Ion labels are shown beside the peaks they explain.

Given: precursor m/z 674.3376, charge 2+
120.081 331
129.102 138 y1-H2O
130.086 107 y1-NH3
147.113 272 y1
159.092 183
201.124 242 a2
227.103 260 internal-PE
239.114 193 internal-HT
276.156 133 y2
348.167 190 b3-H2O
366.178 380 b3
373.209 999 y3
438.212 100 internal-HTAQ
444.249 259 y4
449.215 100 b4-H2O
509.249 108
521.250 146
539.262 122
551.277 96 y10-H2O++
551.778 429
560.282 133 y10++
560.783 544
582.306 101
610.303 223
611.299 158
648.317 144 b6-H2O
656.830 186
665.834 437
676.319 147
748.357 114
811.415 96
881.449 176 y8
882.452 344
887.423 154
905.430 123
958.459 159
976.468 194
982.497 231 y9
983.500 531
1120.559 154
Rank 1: EVHTAQTHAPEK
Confidence: almost certain, 99%
Chemical formula: C57H90N18O20 | Theoretical neutral mass: 1346.6579 Da | Cleavages seen: 7 of 11 | Observed mass: 1346.661 Da | Cleavage: one end was not made by the enzyme | Order not fixed by the main ion series: E1-V2, A5-H8

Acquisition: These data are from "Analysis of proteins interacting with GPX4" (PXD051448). Organism(s): Homo sapiens. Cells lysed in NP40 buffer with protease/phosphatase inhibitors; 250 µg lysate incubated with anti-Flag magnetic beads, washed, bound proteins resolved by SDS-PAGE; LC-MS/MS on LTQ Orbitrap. Sample details: strain: A375; material: cell lysate; genotype: empty vector; extract: anti-Flag immunoprecipitation. Enzymatic digestion was performed using trypsin. For these measurements the instrument was LTQ Orbitrap and fragmentation was done by HCD.